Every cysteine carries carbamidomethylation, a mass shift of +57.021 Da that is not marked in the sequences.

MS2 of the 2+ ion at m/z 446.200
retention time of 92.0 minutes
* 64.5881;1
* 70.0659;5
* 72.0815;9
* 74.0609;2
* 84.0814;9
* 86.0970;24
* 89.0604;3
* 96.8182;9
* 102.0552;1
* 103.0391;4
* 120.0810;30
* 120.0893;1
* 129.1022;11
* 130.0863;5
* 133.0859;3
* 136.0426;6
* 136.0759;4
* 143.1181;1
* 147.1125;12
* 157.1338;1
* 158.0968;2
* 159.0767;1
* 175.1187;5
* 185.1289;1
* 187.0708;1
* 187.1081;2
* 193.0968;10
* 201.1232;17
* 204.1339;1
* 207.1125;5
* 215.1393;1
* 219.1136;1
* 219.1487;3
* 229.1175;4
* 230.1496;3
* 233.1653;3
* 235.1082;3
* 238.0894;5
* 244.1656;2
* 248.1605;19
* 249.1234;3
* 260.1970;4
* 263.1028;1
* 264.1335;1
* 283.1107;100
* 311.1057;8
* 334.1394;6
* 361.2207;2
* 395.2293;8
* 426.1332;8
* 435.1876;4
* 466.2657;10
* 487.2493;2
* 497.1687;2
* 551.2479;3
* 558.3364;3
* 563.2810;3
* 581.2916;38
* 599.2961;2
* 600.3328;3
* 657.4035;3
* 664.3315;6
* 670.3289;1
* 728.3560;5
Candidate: M(+31.99)FDAFTK
Posterior probability: 0.90
Chemical formula: C40H58N8O13S; Matched intensity: 65%; Backbone bonds with an ion: 6 of 6; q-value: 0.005; Measured neutral mass: 890.385 Da; Order not fixed by the main ion series: none
Fragment annotation: 147.1125 is y1, 248.1605 is y2, 395.2293 is y3, 466.2657 is y4, 581.2916 is y5, 728.3560 is y6, 311.1057 is b2, 426.1332 is b3, 497.1687 is b4, 129.1022 is y1-H2O, 130.0863 is y1-NH3, 230.1496 is y2-H2O, 563.2810 is y5-H2O, 136.0426 is a1, 283.1107 is a2, 159.0767 is DA-CO internal, 187.0708 is DA internal, 219.1136 is AF internal, 235.1082 is FD-CO internal, 249.1234 is FT internal, 263.1028 is FD internal, 334.1394 is FDA internal, 435.1876 is DAFT internal, 74.0609 is imm. T, 84.0814 is imm. K-NH3, 120.0810 is imm. F

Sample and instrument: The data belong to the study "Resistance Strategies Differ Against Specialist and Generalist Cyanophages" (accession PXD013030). Conditions of this sample: organism: Synechococcus; treatment: cyanophage infection. Protein cleavage by trypsin. Instrument: Q Exactive; fragmentation: HCD.